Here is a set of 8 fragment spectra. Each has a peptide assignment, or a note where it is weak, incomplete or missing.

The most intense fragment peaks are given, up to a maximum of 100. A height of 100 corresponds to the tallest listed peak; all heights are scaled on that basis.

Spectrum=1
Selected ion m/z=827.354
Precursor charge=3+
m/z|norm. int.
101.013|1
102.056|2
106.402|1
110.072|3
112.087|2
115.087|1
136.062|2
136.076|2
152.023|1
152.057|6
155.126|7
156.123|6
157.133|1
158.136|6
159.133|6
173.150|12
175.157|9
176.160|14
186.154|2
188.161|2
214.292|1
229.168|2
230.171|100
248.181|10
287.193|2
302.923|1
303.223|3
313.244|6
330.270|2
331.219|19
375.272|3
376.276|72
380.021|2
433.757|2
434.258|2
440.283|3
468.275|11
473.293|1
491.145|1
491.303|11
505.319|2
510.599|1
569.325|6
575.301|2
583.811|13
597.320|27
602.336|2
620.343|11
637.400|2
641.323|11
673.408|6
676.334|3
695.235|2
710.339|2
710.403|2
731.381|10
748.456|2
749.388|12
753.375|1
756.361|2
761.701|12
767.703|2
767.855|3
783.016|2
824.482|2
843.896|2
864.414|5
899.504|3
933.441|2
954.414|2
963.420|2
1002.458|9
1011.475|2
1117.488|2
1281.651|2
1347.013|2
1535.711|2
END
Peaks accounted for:
m/z 376.276: y1
m/z 491.303: y2
m/z 620.343: y3
m/z 749.388: y4
m/z 864.414: y5
m/z 331.219: b1
m/z 468.275: b2
m/z 597.320: b3
m/z 710.403: b4
m/z 433.757: b5²⁺
m/z 583.811: b8²⁺
m/z 641.323: b9²⁺
m/z 473.293: y2-H2O
m/z 602.336: y3-H2O
m/z 731.381: y4-H2O
m/z 933.441: y6-H3PO4
m/z 575.301: b8-NH3²⁺
m/z 303.223: a1
m/z 440.283: a2
m/z 569.325: a3
m/z 102.056: Imm-E
m/z 110.072: Imm-H
m/z 112.087: Imm-R-NH3
m/z 230.171: cleaved tag
m/z 434.258: b5²⁺ iso1
Interpretation: (tmt)-THELRQGDDS(ph)S(ph)DEEDK(tmt) as its M+1 isotope
P(correct): 0.99
Theoretical neutral mass: 2478.0355 Da
Matched intensity: 65%

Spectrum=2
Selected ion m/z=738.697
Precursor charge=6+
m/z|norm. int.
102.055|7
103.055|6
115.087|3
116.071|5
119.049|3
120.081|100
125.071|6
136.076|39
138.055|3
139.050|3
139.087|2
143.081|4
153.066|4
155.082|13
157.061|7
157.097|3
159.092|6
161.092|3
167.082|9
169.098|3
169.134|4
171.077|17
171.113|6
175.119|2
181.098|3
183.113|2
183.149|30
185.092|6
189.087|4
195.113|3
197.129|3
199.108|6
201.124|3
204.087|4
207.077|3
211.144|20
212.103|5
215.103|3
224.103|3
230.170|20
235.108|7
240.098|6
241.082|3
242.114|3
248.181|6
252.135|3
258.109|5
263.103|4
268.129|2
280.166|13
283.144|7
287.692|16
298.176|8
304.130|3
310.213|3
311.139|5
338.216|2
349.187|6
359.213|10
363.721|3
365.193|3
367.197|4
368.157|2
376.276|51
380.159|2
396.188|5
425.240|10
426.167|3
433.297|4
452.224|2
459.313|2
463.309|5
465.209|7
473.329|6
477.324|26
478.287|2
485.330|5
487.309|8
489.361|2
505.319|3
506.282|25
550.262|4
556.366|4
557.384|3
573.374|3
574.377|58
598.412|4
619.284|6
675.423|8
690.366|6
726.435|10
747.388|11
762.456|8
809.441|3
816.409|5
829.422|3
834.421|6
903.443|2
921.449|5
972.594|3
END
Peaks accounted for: -
Interpretation: unknown

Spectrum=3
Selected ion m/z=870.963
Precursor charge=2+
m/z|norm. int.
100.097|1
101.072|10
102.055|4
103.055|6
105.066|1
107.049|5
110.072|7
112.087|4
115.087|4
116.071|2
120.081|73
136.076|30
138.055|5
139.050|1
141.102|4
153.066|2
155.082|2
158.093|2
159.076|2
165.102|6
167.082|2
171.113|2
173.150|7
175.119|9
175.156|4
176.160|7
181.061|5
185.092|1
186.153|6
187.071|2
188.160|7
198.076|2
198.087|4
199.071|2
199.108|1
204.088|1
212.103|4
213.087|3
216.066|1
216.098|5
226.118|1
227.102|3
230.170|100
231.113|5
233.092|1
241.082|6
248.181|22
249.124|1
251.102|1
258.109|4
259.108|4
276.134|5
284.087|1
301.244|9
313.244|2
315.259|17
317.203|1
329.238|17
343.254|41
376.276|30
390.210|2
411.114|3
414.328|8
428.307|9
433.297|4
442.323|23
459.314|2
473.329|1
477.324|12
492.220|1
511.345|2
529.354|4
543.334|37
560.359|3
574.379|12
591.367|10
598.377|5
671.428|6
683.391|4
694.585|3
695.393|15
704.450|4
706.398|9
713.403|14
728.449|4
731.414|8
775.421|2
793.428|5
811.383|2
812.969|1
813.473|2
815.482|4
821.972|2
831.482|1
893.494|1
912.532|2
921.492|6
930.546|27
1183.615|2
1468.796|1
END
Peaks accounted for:
m/z 376.276: y1
m/z 477.324: y2
m/z 591.367: y3
m/z 704.450: y4
m/z 930.546: y6
m/z 343.254: b1
m/z 442.323: b2
m/z 529.354: b3
m/z 811.383: b5
m/z 459.314: y2-H2O
m/z 815.482: y5-H2O
m/z 912.532: y6-H2O
m/z 511.345: b3-H2O
m/z 598.377: b4-H3PO4
m/z 713.403: b5-H3PO4
m/z 315.259: a1
m/z 414.328: a2
m/z 821.972: precursor-H3PO4²⁺
m/z 102.055: Imm-E
m/z 230.170: cleaved tag
Interpretation: (tmt)-LVSS(ph)DPEINTK(tmt)
P(correct): 0.90
Alternative assignments: (tmt)-LVS(ph)SDPEINTK(tmt) (0.05)
Same sequence; the site is what is uncertain.
Theoretical neutral mass: 1739.9112 Da
Matched intensity: 40%

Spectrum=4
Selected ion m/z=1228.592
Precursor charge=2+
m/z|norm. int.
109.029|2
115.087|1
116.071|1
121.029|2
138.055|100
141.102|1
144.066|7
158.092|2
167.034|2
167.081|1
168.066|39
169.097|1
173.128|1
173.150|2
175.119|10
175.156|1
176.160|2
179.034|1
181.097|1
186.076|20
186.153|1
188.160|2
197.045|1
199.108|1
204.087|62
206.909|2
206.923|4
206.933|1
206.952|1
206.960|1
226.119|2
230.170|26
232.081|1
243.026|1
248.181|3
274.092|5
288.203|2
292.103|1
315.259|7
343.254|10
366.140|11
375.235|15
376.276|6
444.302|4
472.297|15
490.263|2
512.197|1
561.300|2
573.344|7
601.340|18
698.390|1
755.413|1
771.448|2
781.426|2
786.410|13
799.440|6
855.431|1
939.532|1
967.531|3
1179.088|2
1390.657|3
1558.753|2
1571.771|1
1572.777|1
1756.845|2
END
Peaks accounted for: -
Interpretation: none found

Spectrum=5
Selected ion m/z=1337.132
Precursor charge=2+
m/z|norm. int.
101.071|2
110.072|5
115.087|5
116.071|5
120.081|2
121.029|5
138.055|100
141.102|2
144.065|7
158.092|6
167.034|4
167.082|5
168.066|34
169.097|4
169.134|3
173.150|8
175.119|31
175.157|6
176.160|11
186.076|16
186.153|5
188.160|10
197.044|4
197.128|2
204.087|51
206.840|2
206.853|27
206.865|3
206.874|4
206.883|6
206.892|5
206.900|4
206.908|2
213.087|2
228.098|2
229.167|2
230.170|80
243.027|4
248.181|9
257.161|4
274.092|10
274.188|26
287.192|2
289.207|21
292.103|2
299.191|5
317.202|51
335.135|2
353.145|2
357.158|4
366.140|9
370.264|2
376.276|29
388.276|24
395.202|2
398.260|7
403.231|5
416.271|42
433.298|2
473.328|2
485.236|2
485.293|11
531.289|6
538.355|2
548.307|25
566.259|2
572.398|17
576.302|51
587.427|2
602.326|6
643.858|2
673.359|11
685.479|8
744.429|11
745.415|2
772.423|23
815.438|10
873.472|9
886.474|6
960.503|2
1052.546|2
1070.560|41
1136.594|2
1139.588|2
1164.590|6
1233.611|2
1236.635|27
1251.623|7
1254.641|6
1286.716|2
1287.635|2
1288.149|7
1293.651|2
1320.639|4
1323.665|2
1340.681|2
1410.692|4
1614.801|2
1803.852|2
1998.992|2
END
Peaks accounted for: -
Interpretation: none found

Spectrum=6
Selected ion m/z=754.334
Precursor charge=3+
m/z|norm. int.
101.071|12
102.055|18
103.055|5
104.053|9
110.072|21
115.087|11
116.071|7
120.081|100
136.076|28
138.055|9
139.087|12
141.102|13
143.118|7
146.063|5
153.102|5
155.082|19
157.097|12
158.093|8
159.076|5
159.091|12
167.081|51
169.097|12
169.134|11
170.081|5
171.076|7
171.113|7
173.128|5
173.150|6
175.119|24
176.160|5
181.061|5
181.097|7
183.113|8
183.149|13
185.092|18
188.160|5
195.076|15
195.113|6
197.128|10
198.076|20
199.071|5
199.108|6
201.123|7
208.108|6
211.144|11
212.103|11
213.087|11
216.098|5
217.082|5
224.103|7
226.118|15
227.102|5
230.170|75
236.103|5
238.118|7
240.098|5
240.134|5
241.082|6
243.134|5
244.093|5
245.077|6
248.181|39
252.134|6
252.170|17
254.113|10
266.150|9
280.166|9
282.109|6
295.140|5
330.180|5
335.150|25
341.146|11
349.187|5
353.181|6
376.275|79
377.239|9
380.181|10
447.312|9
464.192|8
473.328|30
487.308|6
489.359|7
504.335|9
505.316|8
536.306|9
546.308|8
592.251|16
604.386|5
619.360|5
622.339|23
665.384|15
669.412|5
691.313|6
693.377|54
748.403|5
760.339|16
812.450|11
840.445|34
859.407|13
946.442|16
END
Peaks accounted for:
m/z 175.119: y1
m/z 335.150: y2
m/z 464.192: y3
m/z 592.251: y4
m/z 691.313: y5
m/z 377.239: b1
m/z 622.339: b4
m/z 693.377: b5
m/z 840.445: b6
m/z 158.093: y1-NH3
m/z 760.339: y6-H3PO4
m/z 859.407: y7-H3PO4
m/z 946.442: y8-H3PO4
m/z 665.384: a5
m/z 812.450: a6
m/z 216.098: internal SGA
m/z 101.071: Imm-Q
m/z 102.055: Imm-E
m/z 120.081: Imm-F
m/z 230.170: cleaved tag
Interpretation: (tmt)-FTSGAFLS(ph)PSVS(ph)VQEC(cam)R
P(correct): 0.95
Theoretical neutral mass: 2259.9839 Da
Matched intensity: 37%

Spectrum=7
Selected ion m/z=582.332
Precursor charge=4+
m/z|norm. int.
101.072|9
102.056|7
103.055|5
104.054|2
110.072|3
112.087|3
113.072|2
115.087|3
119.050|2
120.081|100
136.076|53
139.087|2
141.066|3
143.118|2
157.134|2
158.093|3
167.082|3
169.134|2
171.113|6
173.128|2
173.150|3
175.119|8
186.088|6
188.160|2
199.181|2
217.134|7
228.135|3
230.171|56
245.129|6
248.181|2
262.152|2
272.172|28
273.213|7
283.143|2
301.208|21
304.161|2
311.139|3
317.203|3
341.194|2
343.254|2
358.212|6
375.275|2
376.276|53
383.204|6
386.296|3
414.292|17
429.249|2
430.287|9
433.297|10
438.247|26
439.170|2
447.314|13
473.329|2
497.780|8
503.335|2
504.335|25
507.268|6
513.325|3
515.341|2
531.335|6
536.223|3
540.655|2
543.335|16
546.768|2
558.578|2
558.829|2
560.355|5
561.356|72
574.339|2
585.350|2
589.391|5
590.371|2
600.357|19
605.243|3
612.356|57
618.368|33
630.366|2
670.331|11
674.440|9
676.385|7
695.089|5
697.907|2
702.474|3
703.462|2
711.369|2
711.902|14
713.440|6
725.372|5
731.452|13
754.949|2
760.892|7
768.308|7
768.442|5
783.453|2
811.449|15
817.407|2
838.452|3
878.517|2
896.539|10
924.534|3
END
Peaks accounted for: -
Interpretation: none found

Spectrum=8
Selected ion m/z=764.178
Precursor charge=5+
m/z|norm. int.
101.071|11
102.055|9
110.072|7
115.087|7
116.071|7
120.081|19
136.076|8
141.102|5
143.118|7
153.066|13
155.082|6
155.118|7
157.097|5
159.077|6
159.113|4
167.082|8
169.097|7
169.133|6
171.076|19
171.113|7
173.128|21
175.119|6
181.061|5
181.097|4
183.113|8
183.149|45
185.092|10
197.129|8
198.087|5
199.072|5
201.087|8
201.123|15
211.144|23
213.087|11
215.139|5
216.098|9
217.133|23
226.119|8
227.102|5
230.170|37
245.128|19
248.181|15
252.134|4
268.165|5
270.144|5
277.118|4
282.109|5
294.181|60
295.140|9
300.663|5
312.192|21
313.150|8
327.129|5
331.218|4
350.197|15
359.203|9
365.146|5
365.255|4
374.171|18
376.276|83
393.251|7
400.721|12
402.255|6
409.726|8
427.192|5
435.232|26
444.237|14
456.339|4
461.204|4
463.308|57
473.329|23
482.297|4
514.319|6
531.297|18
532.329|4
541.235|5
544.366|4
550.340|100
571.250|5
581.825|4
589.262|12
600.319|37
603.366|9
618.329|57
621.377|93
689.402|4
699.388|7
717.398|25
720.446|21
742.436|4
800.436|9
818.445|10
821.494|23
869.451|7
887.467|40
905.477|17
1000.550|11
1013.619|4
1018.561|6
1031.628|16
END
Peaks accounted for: -
Interpretation: none found

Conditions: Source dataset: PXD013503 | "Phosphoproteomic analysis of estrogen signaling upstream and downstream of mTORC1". Source species: Homo sapiens. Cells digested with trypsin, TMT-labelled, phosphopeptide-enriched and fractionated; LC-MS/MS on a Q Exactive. Spectrometer: Q Exactive.